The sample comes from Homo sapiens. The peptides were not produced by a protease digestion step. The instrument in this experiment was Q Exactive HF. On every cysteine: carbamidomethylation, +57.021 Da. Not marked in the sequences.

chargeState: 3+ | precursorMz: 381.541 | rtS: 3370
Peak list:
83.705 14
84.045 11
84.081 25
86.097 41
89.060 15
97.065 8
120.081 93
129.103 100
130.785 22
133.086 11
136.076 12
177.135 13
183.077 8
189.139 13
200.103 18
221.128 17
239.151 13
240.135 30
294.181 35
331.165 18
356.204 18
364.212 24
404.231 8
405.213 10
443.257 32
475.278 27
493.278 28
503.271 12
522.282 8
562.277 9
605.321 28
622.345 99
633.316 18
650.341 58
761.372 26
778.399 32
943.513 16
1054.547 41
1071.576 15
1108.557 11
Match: AQRFFAQKF
Reliability: 0.99
Modified residues: none
Chemical formula: C55H79N15O12
Calculated mass: 1141.6033 Da
Bonds covered: 6 of 8
Organism: Homo sapiens
Measured neutral mass: 1141.601 Da
Order not shown by the fragments: A6-Q7, K8-F9
Annotation:
84.05  Q-NH3 immonium
84.08  K-NH3 immonium
120.08  F immonium
183.08  b2-NH3+
200.10  b2+
294.18  y2+
356.20  b3+
404.23  y3-H2O+
405.21  y3-NH3+
475.28  a4+
493.28  y4+
503.27  b4+
522.28  internal RFFA
622.35  a5+
633.32  b5-NH3+
650.34  b5+
943.51  y7+
1054.55  y8-NH3+
1071.58  y8+